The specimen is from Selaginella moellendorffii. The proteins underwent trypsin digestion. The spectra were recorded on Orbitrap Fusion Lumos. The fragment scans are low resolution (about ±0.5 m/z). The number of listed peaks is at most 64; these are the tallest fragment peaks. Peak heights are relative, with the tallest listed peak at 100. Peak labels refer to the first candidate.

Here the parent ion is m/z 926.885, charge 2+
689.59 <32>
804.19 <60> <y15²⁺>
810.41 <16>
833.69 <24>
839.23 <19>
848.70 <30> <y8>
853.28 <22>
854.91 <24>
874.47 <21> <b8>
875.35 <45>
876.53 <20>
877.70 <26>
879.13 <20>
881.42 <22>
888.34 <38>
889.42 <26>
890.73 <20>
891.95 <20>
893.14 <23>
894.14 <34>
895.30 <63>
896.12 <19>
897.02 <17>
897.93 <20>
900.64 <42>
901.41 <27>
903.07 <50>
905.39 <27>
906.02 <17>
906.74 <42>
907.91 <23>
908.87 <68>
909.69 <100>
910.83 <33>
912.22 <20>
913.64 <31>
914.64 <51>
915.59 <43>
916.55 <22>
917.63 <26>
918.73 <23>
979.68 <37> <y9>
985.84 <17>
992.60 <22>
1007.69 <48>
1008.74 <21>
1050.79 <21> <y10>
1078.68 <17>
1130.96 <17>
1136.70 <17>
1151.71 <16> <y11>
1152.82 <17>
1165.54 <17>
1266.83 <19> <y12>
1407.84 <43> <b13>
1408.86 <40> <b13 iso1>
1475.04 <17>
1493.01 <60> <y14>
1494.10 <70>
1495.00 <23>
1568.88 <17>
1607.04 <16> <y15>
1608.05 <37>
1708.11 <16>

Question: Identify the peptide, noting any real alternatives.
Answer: M(ox)VNPEDTAMDEGTPDSK
Match confidence: 0.99

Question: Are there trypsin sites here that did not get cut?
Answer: No, none.

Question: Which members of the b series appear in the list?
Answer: b8 and b13.

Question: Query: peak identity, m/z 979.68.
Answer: At m/z 979.68: y9, corresponding to the last 9 residues (MDEGTPDSK), charge 1+.